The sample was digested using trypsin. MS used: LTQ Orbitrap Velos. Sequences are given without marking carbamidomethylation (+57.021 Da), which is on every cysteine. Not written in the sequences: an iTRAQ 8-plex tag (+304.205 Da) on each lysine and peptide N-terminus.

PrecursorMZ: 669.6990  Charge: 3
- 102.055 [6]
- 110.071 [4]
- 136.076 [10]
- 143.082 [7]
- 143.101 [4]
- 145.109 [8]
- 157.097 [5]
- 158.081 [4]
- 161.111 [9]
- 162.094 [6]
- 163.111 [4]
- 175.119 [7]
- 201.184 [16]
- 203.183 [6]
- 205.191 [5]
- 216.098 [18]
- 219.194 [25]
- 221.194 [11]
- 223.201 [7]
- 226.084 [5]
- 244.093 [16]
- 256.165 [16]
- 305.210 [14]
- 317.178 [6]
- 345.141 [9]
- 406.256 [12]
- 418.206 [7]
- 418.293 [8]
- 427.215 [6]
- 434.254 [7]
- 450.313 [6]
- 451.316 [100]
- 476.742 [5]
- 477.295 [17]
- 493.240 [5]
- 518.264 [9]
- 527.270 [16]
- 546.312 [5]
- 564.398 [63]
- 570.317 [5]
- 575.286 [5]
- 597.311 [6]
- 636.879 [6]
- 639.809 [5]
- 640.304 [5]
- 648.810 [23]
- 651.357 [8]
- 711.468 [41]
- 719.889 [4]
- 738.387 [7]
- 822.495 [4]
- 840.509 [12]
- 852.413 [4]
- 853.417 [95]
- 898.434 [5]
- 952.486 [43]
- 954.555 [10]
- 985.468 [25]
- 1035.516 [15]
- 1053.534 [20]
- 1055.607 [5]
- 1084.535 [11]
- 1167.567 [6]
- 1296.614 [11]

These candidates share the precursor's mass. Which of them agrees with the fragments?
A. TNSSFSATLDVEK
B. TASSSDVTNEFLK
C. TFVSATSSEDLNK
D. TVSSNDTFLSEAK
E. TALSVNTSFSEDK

The peptide is TASSSDVTNEFLK (B). Ion types: b and y; matched: 2 for A, 15 for B, 2 for C, 2 for D and 3 for E.

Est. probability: 0.99
Fragment annotation: Imm-E (102.055), int(TN) (216.098), int(NE) (244.093), cleaved tag (305.210), int(TNE) (345.141), b1 (406.256), y1 (451.316), b2 (477.295), b3-H2O (546.312), y2 (564.398), b4 (651.357), y3 (711.468), b5 (738.387), y4-H2O (822.495), y4 (840.509), b6 (853.417), b7 (952.486), y5 (954.555), b8-H2O (1035.516), b8 (1053.534), y6 (1055.607), b9 (1167.567), b10 (1296.614)